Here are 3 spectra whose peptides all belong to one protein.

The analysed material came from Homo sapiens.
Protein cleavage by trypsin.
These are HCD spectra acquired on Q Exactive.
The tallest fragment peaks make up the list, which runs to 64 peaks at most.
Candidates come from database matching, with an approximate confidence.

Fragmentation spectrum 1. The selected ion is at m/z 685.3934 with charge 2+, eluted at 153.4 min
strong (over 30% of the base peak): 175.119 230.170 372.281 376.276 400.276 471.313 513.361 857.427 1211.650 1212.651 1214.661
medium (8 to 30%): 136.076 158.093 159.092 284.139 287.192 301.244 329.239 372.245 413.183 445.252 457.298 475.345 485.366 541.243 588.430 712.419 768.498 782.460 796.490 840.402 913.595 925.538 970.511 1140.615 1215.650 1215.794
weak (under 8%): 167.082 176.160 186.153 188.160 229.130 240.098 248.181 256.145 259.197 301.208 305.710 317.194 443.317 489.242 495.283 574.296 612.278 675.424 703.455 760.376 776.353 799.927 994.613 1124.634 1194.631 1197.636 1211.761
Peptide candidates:
1. (tmt)-GLIPWEQAAR [0.99]
Fragment assignments: {"158.09": "y1-17", "159.09": "imm. W", "175.12": "y1", "229.13": "y2-17", "230.17": "tag ion", "256.15": "internal PW-28", "259.20": "a1", "284.14": "internal PW", "287.19": "b1", "317.19": "y3", "372.28": "a2", "400.28": "b2", "413.18": "internal PWE", "445.25": "y4", "485.37": "a3", "513.36": "b3", "541.24": "internal PWEQ", "574.30": "y5", "612.28": "internal PWEQA", "760.38": "y6", "768.50": "a5", "796.49": "b5", "840.40": "y7-17", "857.43": "y7", "925.54": "b6", "970.51": "y8", "1124.63": "b8"}

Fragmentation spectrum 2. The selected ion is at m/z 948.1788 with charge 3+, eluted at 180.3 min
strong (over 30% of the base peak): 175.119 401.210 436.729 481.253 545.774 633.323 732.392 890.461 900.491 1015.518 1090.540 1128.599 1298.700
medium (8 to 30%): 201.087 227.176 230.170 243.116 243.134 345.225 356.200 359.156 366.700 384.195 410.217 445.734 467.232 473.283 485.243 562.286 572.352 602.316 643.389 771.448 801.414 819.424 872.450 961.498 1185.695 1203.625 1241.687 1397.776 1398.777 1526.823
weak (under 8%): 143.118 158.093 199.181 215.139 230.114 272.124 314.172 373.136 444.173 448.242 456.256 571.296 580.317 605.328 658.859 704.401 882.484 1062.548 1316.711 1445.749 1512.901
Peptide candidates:
1. (tmt)-SMGGAVSAAELLEVGILDEQAVQGLR [0.99]
Fragment assignments: {"158.09": "y1-17", "175.12": "y1", "199.18": "internal LL-28", "201.09": "internal AE", "215.14": "internal EL-28", "227.18": "internal LL", "230.11": "internal SAA", "230.17": "tag ion", "243.13": "internal EL", "272.12": "internal AAE", "314.17": "internal AEL", "345.23": "y3", "359.16": "internal SAAE", "373.14": "internal DEQ", "444.17": "internal DEQA", "448.24": "b2", "456.26": "y4-17", "473.28": "y4", "562.29": "b4", "572.35": "y5", "605.33": "a5", "633.32": "b5", "643.39": "y6", "704.40": "a6", "732.39": "b6", "771.45": "y7", "801.41": "b7-18", "819.42": "b7", "872.45": "b8-18", "882.48": "y8-18", "890.46": "b8", "900.49": "y8", "961.50": "b9", "1015.52": "y9", "1062.55": "a10", "1090.54": "b10", "1128.60": "y10", "1203.63": "b11", "1241.69": "y11", "1298.70": "y12", "1316.71": "b12", "1397.78": "y13", "1398.78": "y13 13C", "1445.75": "b13", "1526.82": "y14"}

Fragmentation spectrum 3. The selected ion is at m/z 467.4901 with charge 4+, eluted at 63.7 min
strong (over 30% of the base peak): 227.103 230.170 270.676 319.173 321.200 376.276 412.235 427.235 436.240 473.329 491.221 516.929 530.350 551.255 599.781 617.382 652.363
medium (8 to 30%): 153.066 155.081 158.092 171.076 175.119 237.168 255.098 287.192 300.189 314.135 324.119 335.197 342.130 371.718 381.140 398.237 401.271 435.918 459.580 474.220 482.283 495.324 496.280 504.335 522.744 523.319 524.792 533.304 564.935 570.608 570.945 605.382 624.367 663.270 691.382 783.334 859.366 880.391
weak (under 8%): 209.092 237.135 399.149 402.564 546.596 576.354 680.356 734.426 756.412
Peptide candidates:
1. (tmt)-GPREPGPAGRGDGDSGR [0.99]
Fragment assignments: {"155.08": "internal PG", "158.09": "y1-17", "175.12": "y1", "209.09": "y4-17(2+)", "227.10": "internal EP", "230.17": "tag ion", "270.68": "b3(2+)", "287.19": "b1", "319.17": "y3", "335.20": "b4(2+)", "412.24": "b6(2+)", "459.58": "b12(3+)", "474.22": "y10(2+)", "491.22": "y5", "496.28": "b8(2+)", "516.93": "b14(3+)", "522.74": "y11(2+)", "523.32": "b3-17", "524.79": "b9(2+)", "551.26": "y12(2+)", "599.78": "y13(2+)", "652.36": "b4-17", "663.27": "y7", "680.36": "b12-17(2+)", "859.37": "y9-17"}

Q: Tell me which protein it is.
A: Epiplakin (EPPK1, P58107).